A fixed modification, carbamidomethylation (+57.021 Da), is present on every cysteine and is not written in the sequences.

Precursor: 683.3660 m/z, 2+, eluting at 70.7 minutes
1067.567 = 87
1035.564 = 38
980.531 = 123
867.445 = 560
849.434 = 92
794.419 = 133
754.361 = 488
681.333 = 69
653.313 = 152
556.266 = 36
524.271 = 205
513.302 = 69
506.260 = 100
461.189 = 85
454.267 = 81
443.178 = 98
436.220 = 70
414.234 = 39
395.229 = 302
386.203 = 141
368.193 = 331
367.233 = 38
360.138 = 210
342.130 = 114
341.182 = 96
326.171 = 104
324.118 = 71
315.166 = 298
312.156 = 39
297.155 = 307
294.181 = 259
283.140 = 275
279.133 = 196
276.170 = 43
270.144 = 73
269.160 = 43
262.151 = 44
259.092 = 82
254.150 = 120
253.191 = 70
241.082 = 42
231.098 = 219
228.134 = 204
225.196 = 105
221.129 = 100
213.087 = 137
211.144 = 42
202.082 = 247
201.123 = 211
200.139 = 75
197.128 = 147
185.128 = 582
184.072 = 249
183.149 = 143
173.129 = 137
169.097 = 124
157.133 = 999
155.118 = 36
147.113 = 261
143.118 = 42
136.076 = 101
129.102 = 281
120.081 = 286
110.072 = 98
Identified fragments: 147.113 y1; 294.181 y2; 395.229 y3; 524.271 y4; 653.313 y5; 754.361 y6; 867.445 y7; 980.531 y8; 1067.567 y9; 185.128 b2; 386.203 b4; 129.102 y1-H2O; 276.170 y2-H2O; 506.260 y4-H2O; 849.434 y7-H2O; 368.193 b4-H2O; 157.133 a2; 173.129 internal-SI-CO; 184.072 internal-NS-H2O; 200.139 internal-LN-CO; 201.123 internal-SI; 202.082 internal-NS; 213.087 internal-TE-H2O; 228.134 internal-LN; 231.098 internal-TE; 241.082 internal-EE-H2O; 259.092 internal-EE; 297.155 internal-LNS-H2O; 315.166 internal-LNS; 342.130 internal-TEE-H2O; 360.138 internal-TEE; 461.189 internal-TEET; 120.081 immonium F
Sequence: ALNSILTEETFK
Match probability: 0.99
Modifications: none; Elemental formula: C61H100N14O21; Calculated monoisotopic mass: 1364.7187 Da; Precursor mass error: -1.0 ppm; Bond coverage: 10 of 11; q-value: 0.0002; Protein match: Myosin-2 (MYO2, P19524); Residues: 1265-1276; Stretches of unproven order: A1-L2

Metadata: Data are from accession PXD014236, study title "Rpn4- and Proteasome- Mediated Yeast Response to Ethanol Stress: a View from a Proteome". The sample was obtained from Saccharomyces cerevisiae. The proteins underwent trypsin digestion. Mass spectrometer used: Q Exactive HF.